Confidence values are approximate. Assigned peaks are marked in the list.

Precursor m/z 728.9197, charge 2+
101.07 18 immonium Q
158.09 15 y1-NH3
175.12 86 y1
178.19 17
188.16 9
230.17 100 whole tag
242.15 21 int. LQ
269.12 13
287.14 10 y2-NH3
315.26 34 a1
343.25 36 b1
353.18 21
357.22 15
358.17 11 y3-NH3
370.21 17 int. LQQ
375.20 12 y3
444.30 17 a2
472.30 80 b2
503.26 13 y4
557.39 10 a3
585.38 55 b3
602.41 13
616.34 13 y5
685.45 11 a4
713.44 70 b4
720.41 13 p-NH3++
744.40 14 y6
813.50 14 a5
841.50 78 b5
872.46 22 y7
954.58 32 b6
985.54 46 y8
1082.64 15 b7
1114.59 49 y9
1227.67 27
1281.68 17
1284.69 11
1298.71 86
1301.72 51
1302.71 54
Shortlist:
#1 (+229.16)-LELQQLQAER | 0.99
Modified residues: a TMT 6/10/11-plex tag on the N-terminus
Formula: C60[13C]4H110N17[15N]O20
Monoisotopic mass: 1455.8248 Da
Precursor mass error: +0.0 ppm
Bonds covered: 8 of 9
Protein: Nestin (NES, P48681)
Residues whose order the peaks leave open: A8-E9

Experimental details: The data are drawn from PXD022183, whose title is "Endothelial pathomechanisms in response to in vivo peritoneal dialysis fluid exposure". Sample species: Homo sapiens. Digested with trypsin. Data were collected with HCD fragmentation on Q Exactive.